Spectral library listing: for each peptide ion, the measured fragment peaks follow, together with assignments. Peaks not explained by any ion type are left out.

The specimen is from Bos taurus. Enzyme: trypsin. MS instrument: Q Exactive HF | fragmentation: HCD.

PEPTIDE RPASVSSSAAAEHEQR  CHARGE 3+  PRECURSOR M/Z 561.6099
110.071:395 "immonium H"
157.108:150 "y1-H2O+"
158.092:224 "y1-NH3+"
175.119:792 "y1+"
285.142:424 "y4++"
303.177:373 "y2+"
340.656:152 "y5-H2O++"
377.692:179 "b8-H2O++"
385.183:253 "y6++"
412.226:146 "b4+"
413.216:223 "b9-H2O++"
420.702:285 "y7++"
422.217:166 "b9++"
432.219:280 "y3+"
456.222:138 "y8++"
511.299:299 "b5+"
569.277:847 "y4+"
598.328:166 "b6+"
667.360:193 "b7-H2O+"
685.364:296 "b7+"
698.318:656 "y5+"
754.380:452 "b8-H2O+"
769.357:999 "y6+"
772.395:500 "b8+"
815.431:209 "a9+"
840.394:734 "y7+"
843.429:544 "b9+"
886.474:149 "a10+"
911.428:250 "y8+"
914.475:212 "b10+"
985.500:178 "b11+"
998.460:160 "y9+"
1114.552:297 "b12+"
How sure: 99%

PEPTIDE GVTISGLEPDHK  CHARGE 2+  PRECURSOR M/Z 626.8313
110.071:157 "immonium H"
129.102:371 "a2+"
130.085:60 "y1-NH3+"
147.113:190 "y1+"
157.097:221 "b2+"
240.134:370 "b3-H2O+"
258.145:473 "b3+"
266.161:91 "y2-H2O+"
284.171:344 "y2+"
302.171:49 "internal TIS"
350.143:72 "internal PDH"
353.219:75 "b4-H2O+"
441.719:42 "y8++"
478.243:103 "y4-H2O+"
496.250:515 "y4+"
607.282:111 "y5-H2O+"
617.815:53 "precursor-H2O++"
738.379:57 "y6+"
795.397:333 "y7+"
864.421:117 "y8-H2O+"
882.429:999 "y8+"
995.511:179 "y9+"
1096.557:138 "y10+"
How sure: 99%

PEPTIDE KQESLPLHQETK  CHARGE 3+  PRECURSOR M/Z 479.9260
110.071:999 "immonium H"
116.071:83 "y2-NH3++"
120.080:166 "b2-H2O++"
129.102:928 "y1-H2O+"
130.087:251 "y1-NH3+"
147.113:603 "y1+"
230.153:108 "y2-H2O+"
240.134:86 "b2-NH3+"
248.162:180 "y2+"
257.162:102 "b2+"
321.662:94 "y5++"
426.733:203 "y7++"
473.228:99 "b4+"
474.247:100 "precursor-NH3+++"
487.251:100 "y4-H2O+"
505.265:147 "y4+"
586.318:424 "b5+"
642.320:376 "y5+"
646.331:140 "b11++"
755.408:87 "y6+"
852.455:411 "y7+"
How sure: 99%